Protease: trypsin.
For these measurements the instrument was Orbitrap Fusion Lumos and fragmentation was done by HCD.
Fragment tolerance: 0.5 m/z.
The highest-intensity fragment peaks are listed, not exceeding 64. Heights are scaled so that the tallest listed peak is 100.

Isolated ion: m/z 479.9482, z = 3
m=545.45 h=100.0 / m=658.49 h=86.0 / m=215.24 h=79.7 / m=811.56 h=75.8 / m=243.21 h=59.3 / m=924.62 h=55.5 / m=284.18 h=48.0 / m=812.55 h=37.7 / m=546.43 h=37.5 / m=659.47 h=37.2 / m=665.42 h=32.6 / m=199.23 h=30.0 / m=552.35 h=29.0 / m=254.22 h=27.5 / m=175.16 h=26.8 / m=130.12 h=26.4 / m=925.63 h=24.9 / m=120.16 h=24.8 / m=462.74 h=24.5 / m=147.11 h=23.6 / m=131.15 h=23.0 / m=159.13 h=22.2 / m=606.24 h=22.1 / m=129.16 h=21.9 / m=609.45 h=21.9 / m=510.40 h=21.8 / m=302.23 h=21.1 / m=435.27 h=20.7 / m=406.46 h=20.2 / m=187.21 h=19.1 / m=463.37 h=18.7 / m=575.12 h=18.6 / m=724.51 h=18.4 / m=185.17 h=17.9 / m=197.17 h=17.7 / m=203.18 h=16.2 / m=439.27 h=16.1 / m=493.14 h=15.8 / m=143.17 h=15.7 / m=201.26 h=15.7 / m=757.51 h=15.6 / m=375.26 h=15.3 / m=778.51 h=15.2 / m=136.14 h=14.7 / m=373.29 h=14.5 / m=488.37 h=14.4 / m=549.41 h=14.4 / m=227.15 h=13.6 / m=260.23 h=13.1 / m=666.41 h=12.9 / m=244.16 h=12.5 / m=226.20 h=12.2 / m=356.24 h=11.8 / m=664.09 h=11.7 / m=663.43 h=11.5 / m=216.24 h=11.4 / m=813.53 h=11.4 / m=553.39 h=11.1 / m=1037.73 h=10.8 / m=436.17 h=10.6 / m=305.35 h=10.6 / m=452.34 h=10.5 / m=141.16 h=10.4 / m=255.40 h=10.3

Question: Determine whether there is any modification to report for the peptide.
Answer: No.

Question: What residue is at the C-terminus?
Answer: Residue: lysine (K).

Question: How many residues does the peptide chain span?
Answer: Residue count: 13.

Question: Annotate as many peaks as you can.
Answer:
811.56: y7
243.21: y2-NH3
924.62: y8
812.55: y7 iso1
254.22: b3-H2O
130.12: y1-NH3
925.63: y8 iso1
462.74: y8(2+)
147.11: y1
159.13: b2
129.16: y1-H2O
609.45: y5
510.40: y4
406.46: y7(2+) or b8-H2O(2+)
187.21: y3(2+)
724.51: y6
373.29: y3
260.23: y2
1037.73: y9
305.35: y5(2+) or b6-H2O(2+)
141.16: b2-H2O

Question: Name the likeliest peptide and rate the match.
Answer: GTIEILSDVHLIK (prob. 99%)

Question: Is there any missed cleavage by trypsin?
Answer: No, none.

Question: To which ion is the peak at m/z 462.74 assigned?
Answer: Peak at m/z 462.74, assigned y8(2+): the last 8 residues (LSDVHLIK), charge 2+.